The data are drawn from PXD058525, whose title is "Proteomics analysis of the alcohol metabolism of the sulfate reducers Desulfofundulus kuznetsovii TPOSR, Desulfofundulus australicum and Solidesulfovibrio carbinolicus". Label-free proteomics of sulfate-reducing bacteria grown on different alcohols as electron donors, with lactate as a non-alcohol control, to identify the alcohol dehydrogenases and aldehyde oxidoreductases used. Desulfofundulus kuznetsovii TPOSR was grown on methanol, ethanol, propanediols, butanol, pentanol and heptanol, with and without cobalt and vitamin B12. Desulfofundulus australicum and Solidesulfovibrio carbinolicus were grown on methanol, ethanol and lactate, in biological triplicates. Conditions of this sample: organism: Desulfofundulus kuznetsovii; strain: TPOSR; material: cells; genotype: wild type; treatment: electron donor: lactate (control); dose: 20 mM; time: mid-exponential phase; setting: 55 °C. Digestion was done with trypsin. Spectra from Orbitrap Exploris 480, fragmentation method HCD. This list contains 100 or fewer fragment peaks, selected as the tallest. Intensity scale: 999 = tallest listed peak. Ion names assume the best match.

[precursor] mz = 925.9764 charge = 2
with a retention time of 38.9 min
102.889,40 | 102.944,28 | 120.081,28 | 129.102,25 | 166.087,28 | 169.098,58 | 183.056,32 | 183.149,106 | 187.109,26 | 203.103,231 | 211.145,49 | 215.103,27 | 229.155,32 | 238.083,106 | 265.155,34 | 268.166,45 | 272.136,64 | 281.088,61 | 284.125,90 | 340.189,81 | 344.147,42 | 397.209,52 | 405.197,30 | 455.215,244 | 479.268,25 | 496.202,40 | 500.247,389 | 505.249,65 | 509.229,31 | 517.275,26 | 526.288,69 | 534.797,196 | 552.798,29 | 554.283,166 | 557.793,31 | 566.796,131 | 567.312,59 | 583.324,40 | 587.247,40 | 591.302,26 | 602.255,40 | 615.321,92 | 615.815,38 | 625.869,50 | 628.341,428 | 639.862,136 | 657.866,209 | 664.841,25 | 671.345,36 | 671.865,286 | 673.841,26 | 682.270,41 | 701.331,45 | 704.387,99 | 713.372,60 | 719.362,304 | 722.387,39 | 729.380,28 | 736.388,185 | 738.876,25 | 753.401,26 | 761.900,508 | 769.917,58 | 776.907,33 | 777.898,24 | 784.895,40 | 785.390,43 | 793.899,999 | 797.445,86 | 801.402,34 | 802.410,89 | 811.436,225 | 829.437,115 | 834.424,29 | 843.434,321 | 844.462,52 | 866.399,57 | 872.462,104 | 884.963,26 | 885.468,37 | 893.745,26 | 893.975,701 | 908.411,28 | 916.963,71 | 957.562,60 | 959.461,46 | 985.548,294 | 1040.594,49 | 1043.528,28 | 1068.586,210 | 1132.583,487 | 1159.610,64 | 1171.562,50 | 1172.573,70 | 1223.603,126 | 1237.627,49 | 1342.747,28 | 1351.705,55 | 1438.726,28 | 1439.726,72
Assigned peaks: [(166.087, "y1 +F"), (265.155, "y2 +V"), (509.229, "y4 +ED"), (719.362, "y6 +PI"), (866.399, "y7 +M[+15.9949]"), (1223.603, "y10 +PFL"), (1351.705, "y11 +K"), (272.136, "b2 +RD"), (500.247, "b4 +ID"), (628.341, "b5 +K"), (872.462, "b7 +PF"), (985.548, "b8 +L"), (1132.583, "b9 +M[+15.9949]"), (566.796, "b9(2+)"), (615.321, "b10(2+) +P"), (671.865, "b11(2+) +I"), (736.388, "b12(2+) +E"), (793.899, "b13(2+) +D"), (843.434, "b14(2+) +V"), (1159.610, "y10-CH4SO"), (1068.586, "b9-CH4SO"), (557.793, "b9-H2O(2+)"), (784.895, "b13-H2O(2+)"), (785.390, "b13-NH3(2+)"), (834.424, "b14-H2O(2+)"), (893.975, "prec-CH4SO(2+)"), (916.963, "prec-H2O(2+)"), (183.149, "int. PI-CO"), (187.109, "int. DV-CO"), (211.145, "int. PI"), (215.103, "int. DV"), (340.189, "int. PIE"), (344.147, "int. DID"), (455.215, "int. PIED"), (505.249, "int. PFLM[+15.9949]"), (554.283, "int. PIEDV"), (120.081, "immonium F")]
Candidates, best first:
1. RDIDKPFLM[+15.9949]PIEDVF (0.99)
Modified residues: oxidation on M9; Formula: C85H131N19O25S; Mass error: +5.3 ppm; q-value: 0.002; Residues whose order the peaks leave open: R1-D2, I3-D4, P6-F7